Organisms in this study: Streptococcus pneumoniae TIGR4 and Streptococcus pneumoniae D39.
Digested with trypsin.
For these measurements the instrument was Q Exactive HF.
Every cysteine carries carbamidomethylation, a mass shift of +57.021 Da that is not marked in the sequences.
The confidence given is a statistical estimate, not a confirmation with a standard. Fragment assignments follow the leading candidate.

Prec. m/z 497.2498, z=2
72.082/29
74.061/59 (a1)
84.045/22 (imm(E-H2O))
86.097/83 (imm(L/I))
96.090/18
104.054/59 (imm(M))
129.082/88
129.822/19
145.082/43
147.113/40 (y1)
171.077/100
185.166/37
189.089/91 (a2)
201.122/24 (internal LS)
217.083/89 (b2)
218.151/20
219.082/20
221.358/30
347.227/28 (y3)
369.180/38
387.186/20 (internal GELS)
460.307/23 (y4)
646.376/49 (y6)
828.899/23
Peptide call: TDMGELSIK - very high, 99%
Modifications: none
Chemical formula: C41H72N10O16S
Monoisotopic mass: 992.4848 Da
Cleavages seen: 5 of 8
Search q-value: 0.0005
Source protein: Lysine--tRNA ligase (lysS, Q04LI2)
Location: 125-133